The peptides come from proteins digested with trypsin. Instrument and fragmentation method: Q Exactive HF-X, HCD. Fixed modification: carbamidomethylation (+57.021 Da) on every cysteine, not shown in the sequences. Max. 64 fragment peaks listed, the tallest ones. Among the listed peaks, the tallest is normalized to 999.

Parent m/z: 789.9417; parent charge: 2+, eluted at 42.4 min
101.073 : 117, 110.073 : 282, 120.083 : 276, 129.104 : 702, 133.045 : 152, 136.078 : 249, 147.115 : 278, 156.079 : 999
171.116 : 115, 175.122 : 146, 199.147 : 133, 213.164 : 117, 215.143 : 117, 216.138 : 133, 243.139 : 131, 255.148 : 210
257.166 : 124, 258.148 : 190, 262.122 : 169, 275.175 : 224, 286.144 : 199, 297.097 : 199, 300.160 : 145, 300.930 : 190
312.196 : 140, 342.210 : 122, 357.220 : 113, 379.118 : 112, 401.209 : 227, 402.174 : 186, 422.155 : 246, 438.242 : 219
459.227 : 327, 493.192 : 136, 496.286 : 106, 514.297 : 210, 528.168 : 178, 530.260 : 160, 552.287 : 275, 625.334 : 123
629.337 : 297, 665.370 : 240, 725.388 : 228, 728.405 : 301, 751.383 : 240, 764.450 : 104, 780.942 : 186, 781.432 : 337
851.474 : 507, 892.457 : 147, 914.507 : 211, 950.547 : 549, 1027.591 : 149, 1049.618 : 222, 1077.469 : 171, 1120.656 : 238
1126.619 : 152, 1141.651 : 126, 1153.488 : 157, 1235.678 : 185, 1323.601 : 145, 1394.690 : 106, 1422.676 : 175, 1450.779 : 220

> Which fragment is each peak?
immonium Q = 101.073 | y1-H2O = 129.104 | immonium Y = 136.078 | y1 = 147.115 | b2 = 216.138 | y2-H2O = 257.166 | y2-NH3 = 258.148 | y2 = 275.175 | DAV internal = 286.144 | AVVS internal = 357.220 | y3 = 438.242 | b4 = 459.227 | b10^2 = 514.297 | b5 = 530.260 | y4 = 552.287 | b6 = 629.337 | y5 = 665.370 | b7 = 728.405 | y6 = 764.450 | parent-H2O^2 = 780.942 | parent-NH3^2 = 781.432 | y7 = 851.474 | b9 = 914.507 | y8 = 950.547 | b10 = 1027.591 | y9 = 1049.618 | y10 = 1120.656 | b11 = 1141.651 | y11 = 1235.678 | y13 = 1450.779

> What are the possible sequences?
KSQDAVVSVLNYQK (confidence 99%)

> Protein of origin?
Serine protease (CNY62_05420, A0A1D2LMJ5, Brochothrix thermosphacta), residues 107 to 120.